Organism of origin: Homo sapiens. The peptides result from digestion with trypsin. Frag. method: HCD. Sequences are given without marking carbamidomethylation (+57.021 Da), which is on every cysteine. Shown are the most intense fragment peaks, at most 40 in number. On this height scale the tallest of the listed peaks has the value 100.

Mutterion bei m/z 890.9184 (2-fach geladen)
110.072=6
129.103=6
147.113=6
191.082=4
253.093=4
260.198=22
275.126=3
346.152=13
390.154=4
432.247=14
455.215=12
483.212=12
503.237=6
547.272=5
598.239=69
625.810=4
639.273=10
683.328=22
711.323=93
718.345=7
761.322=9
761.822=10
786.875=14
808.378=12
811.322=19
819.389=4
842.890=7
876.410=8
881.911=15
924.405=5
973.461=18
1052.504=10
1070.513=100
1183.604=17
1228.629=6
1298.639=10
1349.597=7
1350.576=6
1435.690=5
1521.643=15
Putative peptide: (pyro)-QPHHDLPPGGSQDGDLK
Assignment confidence: very strong, 99%
Other candidates: none
Chemical formula: C76H113N23O27
Protein: Carbohydrate sulfotransferase 8 (CHST8, Q9H2A9)
Taxon: Homo sapiens
Stretches of unproven order: Q1-P2, G10-Q12, G14-D15
Matched peaks: {"imm H": 110.072, "y1-H2O+": 129.103, "y1+": 147.113, "b2-H2O+": 191.082, "int. HD": 253.093, "y2+": 260.198, "int. HH": 275.126, "b3+": 346.152, "int. HHD": 390.154, "y4+": 432.247, "a4+": 455.215, "b4+": 483.212, "int. HHDL": 503.237, "y5+": 547.272, "b5+": 598.239, "a6+": 683.328, "b6+": 711.323, "y14++": 718.345, "b15++": 761.322, "b15++ iso1": 761.822, "y15++": 786.875, "b7+": 808.378, "y8+": 819.389, "y9+": 876.410, "precursor-H2O++": 881.911, "y10+": 973.461, "y11-H2O+": 1052.504, "y11+": 1070.513, "y12+": 1183.604, "y13+": 1298.639, "b13+": 1349.597, "y14+": 1435.690, "b15+": 1521.643}